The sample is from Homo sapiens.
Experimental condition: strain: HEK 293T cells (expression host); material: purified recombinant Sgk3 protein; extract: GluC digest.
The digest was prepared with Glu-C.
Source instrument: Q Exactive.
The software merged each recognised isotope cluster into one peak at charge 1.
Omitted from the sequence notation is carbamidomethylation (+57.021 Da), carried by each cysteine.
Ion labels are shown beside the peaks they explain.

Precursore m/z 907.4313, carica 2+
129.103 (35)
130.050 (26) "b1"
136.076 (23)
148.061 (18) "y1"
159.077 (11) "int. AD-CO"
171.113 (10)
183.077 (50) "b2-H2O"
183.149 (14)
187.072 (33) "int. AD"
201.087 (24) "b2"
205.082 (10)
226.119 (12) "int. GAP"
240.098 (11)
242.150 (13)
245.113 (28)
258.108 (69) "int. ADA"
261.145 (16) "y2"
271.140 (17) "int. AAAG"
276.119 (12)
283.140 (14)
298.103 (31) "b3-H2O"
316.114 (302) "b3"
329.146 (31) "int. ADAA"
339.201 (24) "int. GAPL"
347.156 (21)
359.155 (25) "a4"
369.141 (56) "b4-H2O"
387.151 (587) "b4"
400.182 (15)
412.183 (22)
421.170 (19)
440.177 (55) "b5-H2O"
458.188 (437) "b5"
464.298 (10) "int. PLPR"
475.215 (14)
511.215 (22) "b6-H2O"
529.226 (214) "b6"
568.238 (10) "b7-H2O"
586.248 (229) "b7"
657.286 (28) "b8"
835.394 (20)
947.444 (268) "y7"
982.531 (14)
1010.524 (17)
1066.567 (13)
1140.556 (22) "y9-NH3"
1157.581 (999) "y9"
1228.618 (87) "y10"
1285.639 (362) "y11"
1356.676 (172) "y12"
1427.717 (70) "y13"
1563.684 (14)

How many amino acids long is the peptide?
17 residues long.

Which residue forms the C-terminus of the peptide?
The residue is glutamate (E).

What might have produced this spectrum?
(ac)-SADAAAGAPLPRLCCLE
Probability: 99%

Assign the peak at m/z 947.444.
m/z 947.444 = y7; the last 7 residues (PRLCCLE), charge 1+.

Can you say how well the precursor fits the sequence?
Error in ppm: -1.0 (calculated m/z 907.4322).

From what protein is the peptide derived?
Na(+)/H(+) exchange regulatory cofactor NHE-RF1 (NHERF1, O14745), residues 2 to 18.